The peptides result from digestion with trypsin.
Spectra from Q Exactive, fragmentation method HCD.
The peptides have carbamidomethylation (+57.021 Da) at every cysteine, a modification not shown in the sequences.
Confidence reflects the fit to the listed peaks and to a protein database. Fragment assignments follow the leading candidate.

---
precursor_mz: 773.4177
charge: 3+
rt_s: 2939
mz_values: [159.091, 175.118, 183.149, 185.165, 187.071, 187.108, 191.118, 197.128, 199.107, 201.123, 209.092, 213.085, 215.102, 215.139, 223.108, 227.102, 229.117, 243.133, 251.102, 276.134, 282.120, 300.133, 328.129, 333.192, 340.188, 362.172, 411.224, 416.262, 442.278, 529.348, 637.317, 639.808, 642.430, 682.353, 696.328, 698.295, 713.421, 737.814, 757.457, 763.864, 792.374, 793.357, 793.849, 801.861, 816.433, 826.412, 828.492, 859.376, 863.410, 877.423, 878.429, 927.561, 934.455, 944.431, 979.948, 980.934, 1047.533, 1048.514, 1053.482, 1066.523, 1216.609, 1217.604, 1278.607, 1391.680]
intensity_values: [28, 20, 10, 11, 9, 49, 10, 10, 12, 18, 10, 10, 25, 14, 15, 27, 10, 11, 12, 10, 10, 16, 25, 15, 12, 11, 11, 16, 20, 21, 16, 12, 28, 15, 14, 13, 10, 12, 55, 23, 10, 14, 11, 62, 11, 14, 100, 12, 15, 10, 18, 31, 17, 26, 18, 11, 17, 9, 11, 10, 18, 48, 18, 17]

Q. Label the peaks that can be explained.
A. y1 175.118, y3 416.262, y4 529.348, y5 642.430, y6 757.457, y7 828.492, y8 927.561, b2 251.102, b9 1066.523, b11 1278.607, b11^2 639.808, b12 1391.680, b9-H2O 1048.514, a2 223.108

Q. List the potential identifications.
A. YSLNEKPFSPDLVADLIQLR (confidence 0.99)

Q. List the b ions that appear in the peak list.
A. b2, b9, b11 and b12.

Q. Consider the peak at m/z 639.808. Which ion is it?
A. The peak at m/z 639.808 is b11^2: the first 11 residues (YSLNEKPFSPD), charge 2+.

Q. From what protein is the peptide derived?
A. Uncharacterized protein LOC104234638 isoform X1 (LOC104234638, A0A1U7XHW9, Nicotiana sylvestris), residues 193 to 212; number of other genes with the same peptide: 1.

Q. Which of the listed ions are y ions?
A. y1, y3, y4, y5, y6, y7 and y8.